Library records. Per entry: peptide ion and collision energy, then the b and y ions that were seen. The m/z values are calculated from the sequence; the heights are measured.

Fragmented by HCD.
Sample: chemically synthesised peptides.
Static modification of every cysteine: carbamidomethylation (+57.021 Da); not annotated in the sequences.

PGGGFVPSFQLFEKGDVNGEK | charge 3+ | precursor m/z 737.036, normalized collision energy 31
147.113 <13> y1
155.081 <20> b2
212.103 <15> b3
269.124 <23> b4
333.177 <9> y3
416.193 <54> b5
423.719 <4> y8++
447.220 <10> y4
515.261 <49> b6
546.288 <16> y5
561.775 <4> y10++
618.317 <5> y11++
661.315 <6> y6
699.346 <4> b8
718.337 <27> y7
755.880 <7> y13++
799.396 <9> y14++
832.409 <4> b16++
846.414 <27> b9
847.923 <100> y15++
897.457 <20> y16++
967.476 <2> b19++
970.991 <5> y17++
974.473 <10> b10
975.474 <24> y9
1028.013 <6> y19++
1056.523 <17> y20++
1087.557 <4> b11
1122.543 <25> y10
1235.627 <14> y11
1363.668 <8> b13
1510.754 <1> y13
1597.786 <3> y14
1694.838 <16> y15

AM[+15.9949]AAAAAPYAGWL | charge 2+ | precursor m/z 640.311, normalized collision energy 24
132.102 <16> y1
219.080 <11> b2
290.117 <15> b3
318.181 <24> y2
361.154 <19> b4
375.203 <10> y3
432.191 <24> b5
446.240 <9> y4
503.228 <49> b6
574.265 <92> b7
671.318 <6> b8
706.356 <92> y6
777.393 <31> y7
834.381 <16> b9
848.430 <5> y8
905.419 <27> b10
919.467 <4> y9
962.440 <100> b11
1148.519 <7> b12

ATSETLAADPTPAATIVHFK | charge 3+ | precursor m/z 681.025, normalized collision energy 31
147.113 <11> y1
173.092 <19> b2
260.124 <2> b3
294.181 <12> y2
389.167 <5> b4
431.240 <23> y3
490.214 <4> b5
492.287 <82> y9++
530.309 <17> y4
542.811 <7> y10++
591.338 <22> y11++
603.298 <7> b6
648.851 <9> y12++
674.336 <7> b7
684.370 <3> y13++
719.888 <5> y14++
744.440 <16> y6
815.477 <28> y7
826.954 <3> y16++
860.400 <8> b9
886.515 <18> y8
983.567 <100> y9
1058.500 <2> b11
1084.615 <5> y10
1181.668 <34> y11
1296.695 <7> y12
1367.732 <2> y13
1438.769 <3> y14